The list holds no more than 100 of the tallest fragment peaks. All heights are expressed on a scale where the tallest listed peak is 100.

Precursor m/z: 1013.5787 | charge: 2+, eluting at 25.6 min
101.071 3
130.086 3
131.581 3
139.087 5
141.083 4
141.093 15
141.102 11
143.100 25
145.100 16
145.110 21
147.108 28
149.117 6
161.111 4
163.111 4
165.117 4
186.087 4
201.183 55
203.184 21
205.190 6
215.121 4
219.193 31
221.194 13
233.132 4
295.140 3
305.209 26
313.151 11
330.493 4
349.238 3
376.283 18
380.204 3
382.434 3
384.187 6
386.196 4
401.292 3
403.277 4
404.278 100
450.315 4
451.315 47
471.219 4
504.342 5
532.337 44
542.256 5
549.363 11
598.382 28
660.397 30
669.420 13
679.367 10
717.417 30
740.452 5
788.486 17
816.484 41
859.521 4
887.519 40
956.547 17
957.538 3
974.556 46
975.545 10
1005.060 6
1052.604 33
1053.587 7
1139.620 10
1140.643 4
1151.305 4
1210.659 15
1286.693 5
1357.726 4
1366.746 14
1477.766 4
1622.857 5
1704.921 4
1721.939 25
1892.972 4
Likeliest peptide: (+304.21)-VQQGVASPTNAAFK(+304.21)
Assignment confidence: 99%
Theoretical neutral mass: 2025.1468 Da; Precursor mass error: -2.0 ppm; Bond coverage: 11 of 13; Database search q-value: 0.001; Protein: Uncharacterized protein (PCOR1329_LOCUS54119, A0ABN9V5L0); Location: 88-101; Neutral mass: 2025.143 Da; Order not fixed by the main ion series: P8-N10
Fragment matches:
101.071  imm. Q
186.087  internal QG
295.140  internal PTN-H2O
305.209  intact tag
313.151  internal PTN
376.283  a1
384.187  internal PTNA
404.278  b1
451.315  y1
504.342  a2
532.337  b2
598.382  y2
660.397  b3
669.420  y3
717.417  b4
740.452  y4
788.486  a5
816.484  b5
859.521  a6
887.519  b6
956.547  b7-H2O
957.538  b7-NH3
974.556  b7
1005.060  parent-NH3++
1052.604  y7
1053.587  b8-H2O
1139.620  y8
1210.659  y9
1286.693  b10
1357.726  b11
1366.746  y11
1477.766  y12-NH3
1622.857  y13

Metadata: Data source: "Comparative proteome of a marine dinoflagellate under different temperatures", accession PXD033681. Species sampled: Prorocentrum donghaiense. The study asks how temperature changes the proteome of the marine dinoflagellate Prorocentrum donghaiense. Cultures were acclimated semi-continuously at 19, 22, 25 and 28 °C, and two biological replicates per temperature were combined in one iTRAQ 8-plex set that was fractionated before LC-MS/MS. Sample conditions: material: cells; medium: K medium in filtered seawater (30 psu); itraq mix: 19, 22, 25 and 28 °C, two biological replicates each. Enzyme used for proteolysis: trypsin. Setup: Q Exactive, HCD.